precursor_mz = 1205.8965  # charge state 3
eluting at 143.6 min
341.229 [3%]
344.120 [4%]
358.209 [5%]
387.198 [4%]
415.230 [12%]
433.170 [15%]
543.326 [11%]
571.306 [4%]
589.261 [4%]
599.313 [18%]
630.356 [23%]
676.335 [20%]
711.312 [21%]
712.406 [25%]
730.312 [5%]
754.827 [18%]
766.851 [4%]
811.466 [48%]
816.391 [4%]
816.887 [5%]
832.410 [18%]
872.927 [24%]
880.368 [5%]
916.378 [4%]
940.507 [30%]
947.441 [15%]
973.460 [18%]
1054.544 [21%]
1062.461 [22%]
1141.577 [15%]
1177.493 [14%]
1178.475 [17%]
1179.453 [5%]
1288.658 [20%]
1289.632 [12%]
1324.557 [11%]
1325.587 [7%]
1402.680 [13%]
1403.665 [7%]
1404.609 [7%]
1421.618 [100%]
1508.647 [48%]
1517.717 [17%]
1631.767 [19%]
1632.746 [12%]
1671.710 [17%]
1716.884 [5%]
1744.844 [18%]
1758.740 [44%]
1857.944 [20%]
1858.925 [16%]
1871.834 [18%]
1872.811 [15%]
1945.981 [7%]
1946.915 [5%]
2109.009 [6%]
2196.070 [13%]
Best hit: ALREEIVENSFNDNLLSYSPFDDDSDSKGNPK
Certainty: confident
Could also be: n/a
Calculated mass: 3614.6649 Da
Precursor error: +0.8 ppm
Intensity explained: 77%
Backbone bonds with an ion: 25 of 31
From protein: Protein ECM21 (ECM21, P38167)
Protein positions: 685-716
Taxon: Saccharomyces cerevisiae
Measured neutral mass: 3614.668 Da
Order taken from the database: A1-R3, S25-D26, N30-K32
Fragment ions:
* 341.23 = b(3)
* 344.12 = NDN internal
* 358.21 = y(3)
* 387.20 = SKGN internal
* 415.23 = y(4)
* 543.33 = y(5)
* 599.31 = b(5)
* 630.36 = y(6)
* 711.31 = y(13)^2
* 712.41 = b(6)
* 754.83 = y(14)^2
* 811.47 = b(7)
* 816.39 = b(14)^2
* 816.89 = b(14)^2 M+1
* 832.41 = y(8)
* 872.93 = b(15)^2
* 940.51 = b(8)
* 947.44 = y(9)
* 1054.54 = b(9)
* 1062.46 = y(10)
* 1141.58 = b(10)
* 1177.49 = y(11)
* 1288.66 = b(11)
* 1324.56 = y(12)
* 1402.68 = b(12)
* 1421.62 = y(13)
* 1508.65 = y(14)
* 1517.72 = b(13)
* 1631.77 = b(14)
* 1671.71 = y(15)
* 1744.84 = b(15)
* 1758.74 = y(16)
* 1857.94 = b(16)
* 1871.83 = y(17)

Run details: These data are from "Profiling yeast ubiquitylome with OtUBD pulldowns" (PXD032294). The sample comes from Saccharomyces cerevisiae. Recorded for this sample: material: whole cell lysate, affinity pulldown eluate; medium: YPD; time: mid-exponential phase. Protease for the digest: trypsin. Data were collected on Q Exactive.